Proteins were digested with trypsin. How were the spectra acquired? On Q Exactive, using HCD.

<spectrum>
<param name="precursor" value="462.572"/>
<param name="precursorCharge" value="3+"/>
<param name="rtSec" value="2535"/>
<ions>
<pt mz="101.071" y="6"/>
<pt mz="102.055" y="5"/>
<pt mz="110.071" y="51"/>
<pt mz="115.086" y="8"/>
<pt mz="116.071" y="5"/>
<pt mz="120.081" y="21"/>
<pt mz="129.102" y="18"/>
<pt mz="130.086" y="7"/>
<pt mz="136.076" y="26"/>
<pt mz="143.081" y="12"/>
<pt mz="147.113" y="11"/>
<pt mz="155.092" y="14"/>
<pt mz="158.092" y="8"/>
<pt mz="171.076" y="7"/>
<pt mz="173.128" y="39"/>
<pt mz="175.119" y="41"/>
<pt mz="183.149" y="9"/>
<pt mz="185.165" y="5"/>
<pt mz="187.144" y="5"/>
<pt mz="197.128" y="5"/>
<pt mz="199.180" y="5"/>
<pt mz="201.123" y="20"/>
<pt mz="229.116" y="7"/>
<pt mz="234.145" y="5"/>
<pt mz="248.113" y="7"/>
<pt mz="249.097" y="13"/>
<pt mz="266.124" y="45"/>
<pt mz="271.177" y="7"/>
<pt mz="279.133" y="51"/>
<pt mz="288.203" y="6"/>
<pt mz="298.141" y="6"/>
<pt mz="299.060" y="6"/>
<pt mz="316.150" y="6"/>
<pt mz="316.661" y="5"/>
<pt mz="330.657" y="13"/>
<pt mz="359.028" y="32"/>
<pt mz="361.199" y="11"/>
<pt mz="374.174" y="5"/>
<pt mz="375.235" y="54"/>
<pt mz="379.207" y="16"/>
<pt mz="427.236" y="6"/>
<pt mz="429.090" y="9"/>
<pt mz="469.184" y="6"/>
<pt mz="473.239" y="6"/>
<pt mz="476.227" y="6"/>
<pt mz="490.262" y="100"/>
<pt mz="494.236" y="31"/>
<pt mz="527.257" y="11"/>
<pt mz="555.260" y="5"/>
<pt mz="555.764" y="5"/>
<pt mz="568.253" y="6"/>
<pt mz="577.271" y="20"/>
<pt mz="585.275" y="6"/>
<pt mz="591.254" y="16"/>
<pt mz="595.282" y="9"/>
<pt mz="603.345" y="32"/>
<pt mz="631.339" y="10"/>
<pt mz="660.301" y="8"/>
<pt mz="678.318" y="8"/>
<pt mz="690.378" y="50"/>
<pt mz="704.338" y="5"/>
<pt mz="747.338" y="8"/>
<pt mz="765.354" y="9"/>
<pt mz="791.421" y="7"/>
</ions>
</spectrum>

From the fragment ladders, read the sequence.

The precursor, m/z 462.572 with charge state 3+, has neutral mass 1384.694 Da.

y series read C-terminus first; origin at water plus a proton (19.018):
y1 175.119: +156.101 = R
y2 288.203: +113.084 = L/I
y3 375.235: +87.032 = S
y4 490.262: +115.027 = D
y5 603.345: +113.083 = L/I
y6 690.378: +87.033 = S
y7 791.421: +101.043 = T
Final y -> MH+: 594.28 = a stretch that the mass alone does not identify

b series, N-terminal end first, starting from the mass of a proton (1.007):
b2 266.124: +265.117 = a mass that would fit H + Q
b3 379.207: +113.083 = L/I
b4 494.236: +115.029 = D
b5 595.282: +101.046 = T

These steps get as far as [265.117 Da]LDTTSLDSLR, leaving the gaps open. L stands for leucine or isoleucine, which have the same mass.

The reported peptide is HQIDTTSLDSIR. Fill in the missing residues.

HQ accounts for the 265.117 gap (calc. 265.117).
Its calculated mass is 1384.695 Da, and the precursor gives 1384.694.

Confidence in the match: high
Fragment annotation: 101.071 immonium Q, 110.071 immonium H, 158.092 y1-NH3, 173.128 internal SL-CO, 175.119 y1, 201.123 internal SL, 229.116 internal ID, 248.113 b2-H2O, 249.097 b2-NH3, 266.124 b2, 271.177 y2-NH3, 288.203 y2, 298.141 b5^2, 316.150 internal SLD, 361.199 b3-H2O, 375.235 y3, 379.207 b3, 473.239 y4-NH3, 476.227 b4-H2O, 490.262 y4, 494.236 b4, 577.271 b5-H2O, 595.282 b5, 603.345 y5, 678.318 b6-H2O, 690.378 y6, 765.354 b7-H2O, 791.421 y7